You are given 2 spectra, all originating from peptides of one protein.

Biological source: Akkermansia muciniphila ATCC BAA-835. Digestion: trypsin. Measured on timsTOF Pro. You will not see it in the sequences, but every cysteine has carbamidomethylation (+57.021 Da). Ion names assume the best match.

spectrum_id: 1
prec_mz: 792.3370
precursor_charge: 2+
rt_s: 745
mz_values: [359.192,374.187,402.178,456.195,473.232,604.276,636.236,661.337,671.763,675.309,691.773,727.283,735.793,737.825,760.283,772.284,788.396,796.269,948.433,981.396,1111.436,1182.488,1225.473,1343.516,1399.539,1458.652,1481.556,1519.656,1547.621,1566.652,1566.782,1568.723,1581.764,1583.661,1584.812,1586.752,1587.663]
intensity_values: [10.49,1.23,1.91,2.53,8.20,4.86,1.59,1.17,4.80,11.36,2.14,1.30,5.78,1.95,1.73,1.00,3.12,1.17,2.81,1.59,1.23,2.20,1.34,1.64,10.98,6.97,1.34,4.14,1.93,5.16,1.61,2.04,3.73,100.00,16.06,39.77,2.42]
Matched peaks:
y3 +PDK 359.192
y4 +N 473.232
y5 +M 604.276
y6 +A 675.309
y7 +L 788.396
y10 +SM(ox)C 1182.488
y11(2+) +C 671.763
y12 +G 1399.539
y13(2+) +A 735.793
b4 402.178
b7 +SM(ox)C 796.269
b10 +LAM 1111.436
b11 +N 1225.473
y13-17(2+) 727.283
parent 1583.661
Peptide: LAGCSM(ox)CLAMNPDK
Estimated confidence: almost certain
Not ruled out: none found

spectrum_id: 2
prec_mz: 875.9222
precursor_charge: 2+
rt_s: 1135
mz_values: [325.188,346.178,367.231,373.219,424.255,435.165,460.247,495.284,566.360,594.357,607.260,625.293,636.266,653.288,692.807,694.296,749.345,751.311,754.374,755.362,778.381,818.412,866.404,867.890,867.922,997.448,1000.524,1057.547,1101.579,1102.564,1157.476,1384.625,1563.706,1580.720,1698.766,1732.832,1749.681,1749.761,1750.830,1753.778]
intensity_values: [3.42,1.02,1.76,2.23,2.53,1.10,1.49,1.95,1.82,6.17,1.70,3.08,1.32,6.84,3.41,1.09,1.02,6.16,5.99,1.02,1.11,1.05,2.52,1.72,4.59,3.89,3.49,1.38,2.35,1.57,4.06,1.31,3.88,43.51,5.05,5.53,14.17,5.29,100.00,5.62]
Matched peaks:
y3 +NGR 346.178
y5 +CT 607.260
y6 +S 694.296
y7 +G 751.311
y9 +FV 997.448
y10 +C 1157.476
y12(2+) +QV 692.807
y14 +PV 1580.720
b4 367.231
b5 +Q 495.284
b6 +V 594.357
b9 +CFV 1000.524
b10 +G 1057.547
y14-17 1563.706
a6 566.360
parent 1750.830
PVQ internal 325.188
PVQV internal 424.255
Peptide: GLPVQVCFVGSCTNGR
Estimated confidence: almost certain
Not ruled out: none found

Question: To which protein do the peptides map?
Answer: 3-isopropylmalate dehydratase large subunit (leuC, B2UPW8).

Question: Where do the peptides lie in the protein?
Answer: GLPVQVCFVGSCTNGR (336-351), LAGCSMCLAMNPDK (404-417).

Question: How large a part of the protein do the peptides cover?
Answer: The coverage comes to 30 of 470 residues, or 6%.